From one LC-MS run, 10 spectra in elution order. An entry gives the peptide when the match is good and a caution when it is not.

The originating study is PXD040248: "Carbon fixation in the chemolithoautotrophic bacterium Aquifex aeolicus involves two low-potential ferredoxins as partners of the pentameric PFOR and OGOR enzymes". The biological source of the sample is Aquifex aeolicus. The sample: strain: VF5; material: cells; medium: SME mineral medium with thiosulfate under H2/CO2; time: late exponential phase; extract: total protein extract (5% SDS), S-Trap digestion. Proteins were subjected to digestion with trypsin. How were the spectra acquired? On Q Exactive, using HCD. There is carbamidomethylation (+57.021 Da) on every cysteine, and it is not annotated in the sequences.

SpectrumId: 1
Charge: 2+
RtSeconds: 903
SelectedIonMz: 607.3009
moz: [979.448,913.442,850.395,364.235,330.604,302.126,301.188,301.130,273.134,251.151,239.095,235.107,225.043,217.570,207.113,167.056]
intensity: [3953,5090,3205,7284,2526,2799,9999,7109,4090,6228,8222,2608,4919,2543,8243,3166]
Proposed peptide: HYIAQNGEPGK, 60%
Observed mass: 1212.587 Da
What each peak is: a2 (273.134), b2 (301.130), y3 (301.188)

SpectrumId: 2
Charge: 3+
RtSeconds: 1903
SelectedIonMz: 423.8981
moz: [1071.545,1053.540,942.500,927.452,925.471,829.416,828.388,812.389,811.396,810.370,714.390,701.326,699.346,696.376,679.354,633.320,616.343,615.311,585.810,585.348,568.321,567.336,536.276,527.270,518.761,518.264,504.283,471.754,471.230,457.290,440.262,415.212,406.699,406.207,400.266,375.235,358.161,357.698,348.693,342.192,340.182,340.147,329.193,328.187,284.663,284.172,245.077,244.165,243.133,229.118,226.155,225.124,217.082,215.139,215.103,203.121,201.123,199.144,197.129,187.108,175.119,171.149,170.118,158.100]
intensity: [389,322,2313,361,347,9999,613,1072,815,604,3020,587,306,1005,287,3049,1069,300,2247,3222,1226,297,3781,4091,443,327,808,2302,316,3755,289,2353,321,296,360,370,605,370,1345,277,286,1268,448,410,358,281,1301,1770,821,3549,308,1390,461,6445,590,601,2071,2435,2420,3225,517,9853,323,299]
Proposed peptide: VVEIDEQGRPK, 99%
Molecular formula: C54H92N16O19
Observed mass: 1268.672 Da
What each peak is: a2 (171.149), b2 (199.144), internal VE-CO (201.123), internal EI-CO (215.139), internal DE-CO (217.082), internal EI-H2O (225.124), y2-H2O (226.155), internal VE (229.118), internal EI (243.133), y2 (244.165), internal DE (245.077), y5-NH3++ (284.663), b3 (328.187), y6-H2O++ (348.693), y6++ (357.698), internal EID (358.161), y3 (400.266), y7-H2O++ (406.207), y7-NH3++ (406.699), y7++ (415.212), y4-NH3 (440.262), y4 (457.290), internal EQGR (471.230), y8++ (471.754), y9-H2O++ (527.270), y9++ (536.276), y5-NH3 (568.321), y5 (585.348), y10++ (585.810), y6-H2O (696.376), y6 (714.390), y7-NH3 (812.389), y7 (829.416), y8-NH3 (925.471), y8 (942.500), y9-H2O (1053.540), y9 (1071.545)

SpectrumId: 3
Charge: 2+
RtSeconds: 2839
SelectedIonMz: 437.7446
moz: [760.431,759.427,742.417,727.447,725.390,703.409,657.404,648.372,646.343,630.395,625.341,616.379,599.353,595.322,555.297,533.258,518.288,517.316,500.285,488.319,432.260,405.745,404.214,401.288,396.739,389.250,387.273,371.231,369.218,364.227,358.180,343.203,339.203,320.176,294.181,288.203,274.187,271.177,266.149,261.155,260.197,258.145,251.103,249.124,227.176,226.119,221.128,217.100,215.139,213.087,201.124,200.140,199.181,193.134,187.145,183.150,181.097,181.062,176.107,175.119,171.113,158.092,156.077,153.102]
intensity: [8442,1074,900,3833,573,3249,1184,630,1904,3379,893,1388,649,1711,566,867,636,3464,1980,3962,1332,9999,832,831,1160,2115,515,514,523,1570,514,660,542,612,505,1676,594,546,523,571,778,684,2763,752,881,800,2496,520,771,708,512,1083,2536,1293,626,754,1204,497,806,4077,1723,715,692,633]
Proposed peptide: M(+15.99)PLQTLR, 99%
Molecular formula: C37H67N11O11S
Observed mass: 873.475 Da
What each peak is: y1-NH3 (158.092), y1 (175.119), b2-CH4SO (181.097), a2 (217.100), y2-NH3 (271.177), y2 (288.203), b3-CH4SO (294.181), internal PLQ (339.203), b3 (358.180), y6++ (364.227), y3 (389.250), precursor-CH4SO++ (405.745), y4-NH3 (500.285), y5 (630.395), y6 (727.447)
Likely co-fragmented peptide: LGSQSLIR (2+, m/z 437.26): b2 (171.113), b3 (258.145), y3 (401.288), y4 (488.319), y5 (616.379), y6 (703.409), y7 (760.431)

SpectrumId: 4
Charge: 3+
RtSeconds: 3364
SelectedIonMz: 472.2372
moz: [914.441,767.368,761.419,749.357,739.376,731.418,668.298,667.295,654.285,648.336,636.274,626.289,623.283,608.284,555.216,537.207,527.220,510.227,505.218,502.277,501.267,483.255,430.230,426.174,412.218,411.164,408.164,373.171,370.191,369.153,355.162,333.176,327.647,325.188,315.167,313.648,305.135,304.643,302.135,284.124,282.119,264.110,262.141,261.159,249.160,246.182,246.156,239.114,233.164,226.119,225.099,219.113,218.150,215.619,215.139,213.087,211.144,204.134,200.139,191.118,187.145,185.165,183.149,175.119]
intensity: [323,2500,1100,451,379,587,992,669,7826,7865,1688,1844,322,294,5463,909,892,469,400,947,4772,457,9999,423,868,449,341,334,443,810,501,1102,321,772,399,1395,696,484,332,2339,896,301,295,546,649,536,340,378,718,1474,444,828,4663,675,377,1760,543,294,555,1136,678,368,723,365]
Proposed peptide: GSHSGEVLFAPDAK, 99%
Molecular formula: C62H95N17O21
Observed mass: 1413.690 Da
What each peak is: internal FA-CO (191.118), y2-H2O (200.139), internal PD (213.087), y4++ (215.619), y2 (218.150), internal FA (219.113), internal SH (225.099), internal LF-CO (233.164), internal LF (261.159), b3-H2O (264.110), b3 (282.119), internal APD (284.124), y3-H2O (315.167), b7++ (327.647), y3 (333.176), internal APDA (355.162), b4 (369.153), internal SGEV (373.171), b5-H2O (408.164), internal HSGE (411.164), y4-H2O (412.218), b5 (426.174), y4 (430.230), y5-H2O (483.255), y5 (501.267), a6 (527.220), b6-H2O (537.207), b6 (555.216), a7 (626.289), b7-H2O (636.274), y6 (648.336), b7 (654.285), a8 (739.376), b8-H2O (749.357), y7 (761.419), b8 (767.368), b9 (914.441)

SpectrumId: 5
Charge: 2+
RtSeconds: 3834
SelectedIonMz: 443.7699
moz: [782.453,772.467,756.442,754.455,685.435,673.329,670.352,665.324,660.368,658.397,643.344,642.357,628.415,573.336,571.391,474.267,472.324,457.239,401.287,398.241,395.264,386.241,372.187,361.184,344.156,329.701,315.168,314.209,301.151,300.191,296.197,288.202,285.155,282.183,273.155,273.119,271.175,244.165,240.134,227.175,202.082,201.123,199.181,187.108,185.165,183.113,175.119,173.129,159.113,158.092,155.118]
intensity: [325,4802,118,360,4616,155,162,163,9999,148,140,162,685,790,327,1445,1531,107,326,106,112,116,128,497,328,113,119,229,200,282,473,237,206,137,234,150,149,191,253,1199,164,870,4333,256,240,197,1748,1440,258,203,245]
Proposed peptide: IISVIADR, 99%
Molecular formula: C39H71N11O12
Observed mass: 885.525 Da
What each peak is: y1-NH3 (158.092), internal SV-CO (159.113), y1 (175.119), internal SV (187.108), a2 (199.181), b2 (227.175), y2-NH3 (273.119), internal ISV-H2O (282.183), b3-H2O (296.197), internal ISV (300.191), b3 (314.209), y3-NH3 (344.156), y3 (361.184), b4-H2O (395.264), y4-NH3 (457.239), y4 (474.267), y5 (573.336), y6-H2O (642.357), y6-NH3 (643.344), y6 (660.368)
Likely co-fragmented peptide: LSGGVAIIR (2+, m/z 443.28): b2 (201.123), y2 (288.202), b4 (315.168), y3 (401.287), y4 (472.324), y5 (571.391), y6 (628.415), y7 (685.435), y8 (772.467)

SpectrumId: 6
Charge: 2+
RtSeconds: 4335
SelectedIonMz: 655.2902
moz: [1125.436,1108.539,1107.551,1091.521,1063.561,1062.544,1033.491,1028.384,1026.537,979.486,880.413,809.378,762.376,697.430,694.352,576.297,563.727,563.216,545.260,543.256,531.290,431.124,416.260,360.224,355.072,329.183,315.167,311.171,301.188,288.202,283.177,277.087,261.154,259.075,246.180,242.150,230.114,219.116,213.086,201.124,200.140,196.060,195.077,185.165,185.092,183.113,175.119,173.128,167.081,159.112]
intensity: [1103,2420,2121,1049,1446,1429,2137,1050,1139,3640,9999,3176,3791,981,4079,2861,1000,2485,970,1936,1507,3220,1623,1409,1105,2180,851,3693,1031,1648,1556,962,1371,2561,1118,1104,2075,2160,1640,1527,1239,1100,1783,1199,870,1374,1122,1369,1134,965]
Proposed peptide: EM(+15.99)GDVWSEVNK, 99%
Molecular formula: C55H84N14O21S
Observed mass: 1308.566 Da
What each peak is: b2-CH4SO (213.086), b2-H2O (259.075), y2 (261.154), b2 (277.087), y3 (360.224), b4-H2O (431.124), y5 (576.297), y6 (762.376), y9 (1033.491)
Likely co-fragmented peptide: VTQVADYDLAGR (2+, m/z 654.33): y1 (175.119), b2 (201.124), b3 (329.183), y4 (416.260), y5 (531.290), y6 (694.352), y7 (809.378), y8 (880.413), y9 (979.486)

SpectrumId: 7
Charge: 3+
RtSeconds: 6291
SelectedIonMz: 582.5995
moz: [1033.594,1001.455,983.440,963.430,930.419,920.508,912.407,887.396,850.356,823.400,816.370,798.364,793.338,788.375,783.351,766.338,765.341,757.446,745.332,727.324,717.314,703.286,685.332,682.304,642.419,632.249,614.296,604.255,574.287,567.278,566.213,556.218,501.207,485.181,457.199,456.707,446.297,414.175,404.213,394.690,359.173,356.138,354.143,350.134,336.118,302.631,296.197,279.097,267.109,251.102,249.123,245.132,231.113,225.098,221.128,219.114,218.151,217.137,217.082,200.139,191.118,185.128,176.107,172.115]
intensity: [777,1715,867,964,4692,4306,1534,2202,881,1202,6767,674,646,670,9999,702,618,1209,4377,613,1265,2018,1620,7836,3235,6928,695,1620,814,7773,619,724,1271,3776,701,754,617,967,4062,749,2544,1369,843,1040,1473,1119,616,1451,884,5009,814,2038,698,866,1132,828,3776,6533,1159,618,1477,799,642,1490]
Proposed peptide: MSHEFIAFTDYGEAK, 99%
Molecular formula: C79H112N18O25S
Observed mass: 1744.777 Da
What each peak is: internal IA (185.128), internal AF-CO (191.118), y2-H2O (200.139), internal TD (217.082), y2 (218.151), internal AF (219.114), internal FT-CO (221.128), internal SH (225.098), internal FT-H2O (231.113), internal FT (249.123), internal DY-CO (251.102), internal HE (267.109), internal DY (279.097), internal DYG (336.118), internal YGE (350.134), internal SHE (354.143), b3 (356.138), y4 (404.213), internal HEF (414.175), y8-H2O++ (456.707), y8-NH3++ (457.199), b4 (485.181), internal SHEF (501.207), y5 (567.278), a5 (604.255), b5 (632.249), y6 (682.304), b6-H2O (727.324), b6 (745.332), y7-H2O (765.341), y7 (783.351), a7 (788.375), b7-H2O (798.364), b7 (816.370), y8-H2O (912.407), y8 (930.419), b8 (963.430), y9-H2O (983.440), y9 (1001.455)

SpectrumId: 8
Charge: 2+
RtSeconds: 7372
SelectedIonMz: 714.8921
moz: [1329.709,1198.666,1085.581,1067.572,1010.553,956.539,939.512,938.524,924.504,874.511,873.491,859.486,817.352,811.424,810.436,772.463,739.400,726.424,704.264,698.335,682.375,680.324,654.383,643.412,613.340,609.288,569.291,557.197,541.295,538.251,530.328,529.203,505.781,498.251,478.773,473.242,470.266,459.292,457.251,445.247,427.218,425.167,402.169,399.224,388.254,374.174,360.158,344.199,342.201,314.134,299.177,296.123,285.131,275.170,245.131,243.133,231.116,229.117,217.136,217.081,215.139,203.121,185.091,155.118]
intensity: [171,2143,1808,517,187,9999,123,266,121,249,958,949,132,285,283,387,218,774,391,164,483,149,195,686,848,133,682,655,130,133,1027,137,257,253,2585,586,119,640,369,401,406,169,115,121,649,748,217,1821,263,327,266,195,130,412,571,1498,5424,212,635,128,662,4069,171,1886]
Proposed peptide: VMLEPSEIAALGAK, 99%
Molecular formula: C63H109N15O20S
Observed mass: 1427.770 Da
What each peak is: internal PS (185.091), a2 (203.121), internal LE-CO (215.139), internal SE (217.081), internal ML-CO (217.136), b2 (231.116), internal LE (243.133), internal ML (245.131), y3 (275.170), internal EPS-H2O (296.123), internal EPS (314.134), b3 (344.199), internal MLE (374.174), y4 (388.254), internal LEPS (427.218), a4 (445.247), y5 (459.292), b4 (473.242), y10++ (478.773), internal PSEIA (498.251), y6 (530.328), internal PSEIAA (569.291), y7 (643.412), y9 (859.486), y10-H2O (938.524), y10-NH3 (939.512), y10 (956.539), y11-H2O (1067.572), y11 (1085.581), y12 (1198.666), y13 (1329.709)

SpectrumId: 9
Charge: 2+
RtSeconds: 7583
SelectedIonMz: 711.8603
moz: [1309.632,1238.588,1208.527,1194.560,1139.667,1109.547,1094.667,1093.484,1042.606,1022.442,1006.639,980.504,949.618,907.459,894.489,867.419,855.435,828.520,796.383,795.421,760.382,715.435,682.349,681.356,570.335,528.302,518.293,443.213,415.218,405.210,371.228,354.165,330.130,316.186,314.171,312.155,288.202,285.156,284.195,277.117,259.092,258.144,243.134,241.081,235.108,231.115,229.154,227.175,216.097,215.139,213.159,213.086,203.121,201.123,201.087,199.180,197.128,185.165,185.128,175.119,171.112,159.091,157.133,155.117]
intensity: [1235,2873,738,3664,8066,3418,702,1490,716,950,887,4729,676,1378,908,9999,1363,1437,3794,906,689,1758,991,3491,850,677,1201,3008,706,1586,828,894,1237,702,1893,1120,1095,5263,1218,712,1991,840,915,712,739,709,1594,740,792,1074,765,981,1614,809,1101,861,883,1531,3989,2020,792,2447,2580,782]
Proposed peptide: LAEEIADYLTER, 99%
Molecular formula: C62H99N15O23
Observed mass: 1421.706 Da
What each peak is: a2 (157.133), y1 (175.119), b2 (185.128), internal LT-H2O (197.128), internal AE (201.087), internal LT (215.139), internal EE-H2O (241.081), internal EI (243.134), internal EE (259.092), b3 (314.171), internal AEE (330.130), y3 (405.210), a4 (415.218), b4 (443.213), y4 (518.293), y5 (681.356), y6 (796.383), y7 (867.419), y8 (980.504), y9 (1109.547), y10 (1238.588), y11 (1309.632)

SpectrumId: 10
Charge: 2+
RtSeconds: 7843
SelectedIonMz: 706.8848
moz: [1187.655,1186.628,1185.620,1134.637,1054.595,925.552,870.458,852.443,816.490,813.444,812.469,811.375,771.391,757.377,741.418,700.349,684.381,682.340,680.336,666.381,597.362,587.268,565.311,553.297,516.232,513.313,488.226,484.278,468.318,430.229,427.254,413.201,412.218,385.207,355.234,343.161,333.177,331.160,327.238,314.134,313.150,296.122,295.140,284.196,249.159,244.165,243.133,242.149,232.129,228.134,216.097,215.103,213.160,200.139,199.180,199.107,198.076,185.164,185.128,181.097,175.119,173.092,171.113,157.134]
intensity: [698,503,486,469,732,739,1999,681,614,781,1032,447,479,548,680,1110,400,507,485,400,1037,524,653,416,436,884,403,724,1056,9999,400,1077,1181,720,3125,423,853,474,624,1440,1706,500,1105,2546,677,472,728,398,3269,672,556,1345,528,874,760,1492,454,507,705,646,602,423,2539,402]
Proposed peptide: NLMELAEVPQLR, 90%
Molecular formula: C61H105N17O19S
Observed mass: 1411.755 Da
What each peak is: y1 (175.119), a2 (200.139), b2 (228.134), b4 (488.226), y4 (513.313), y6 (741.418), y7 (812.469), y8 (925.552), y9 (1054.595), y10 (1185.620), y10 isotope (1186.628)